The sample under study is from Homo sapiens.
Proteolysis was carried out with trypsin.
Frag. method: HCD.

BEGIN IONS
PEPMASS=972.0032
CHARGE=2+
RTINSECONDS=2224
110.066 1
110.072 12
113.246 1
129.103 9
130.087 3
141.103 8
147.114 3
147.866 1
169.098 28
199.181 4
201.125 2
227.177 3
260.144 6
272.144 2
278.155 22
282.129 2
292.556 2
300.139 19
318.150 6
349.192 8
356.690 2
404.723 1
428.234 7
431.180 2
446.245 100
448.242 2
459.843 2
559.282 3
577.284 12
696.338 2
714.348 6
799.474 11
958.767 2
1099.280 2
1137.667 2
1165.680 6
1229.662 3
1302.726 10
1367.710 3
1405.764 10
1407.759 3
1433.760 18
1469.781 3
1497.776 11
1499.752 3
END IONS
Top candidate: ILSEVTRPM[Oxidation]SVHMPAMK [0.99]
Modified residues: oxidation on M9
Precursor error: +4.1 ppm
Bonds covered: 8 of 16
Protein: Cerebral dopamine neurotrophic factor (CDNF, Q49AH0)
Measured neutral mass: 1941.992 Da
Annotated peaks: imm(H) (110.072), y1-H2O (129.103), y1-NH3 (130.087), int PA-CO (141.103), y1 (147.114), int PA (169.098), a2 (199.181), int LS (201.125), b2 (227.177), y2-H2O (260.144), y2 (278.155), int MPA (300.139), y3 (349.192), y4-H2O (428.234), int MPAM (431.180), y4 (446.245), y5 (577.284), y6 (714.348), b7 (799.474), b11 (1229.662), b12-CH4SO (1302.726), b13-CH4SO (1433.760), b13 (1497.776)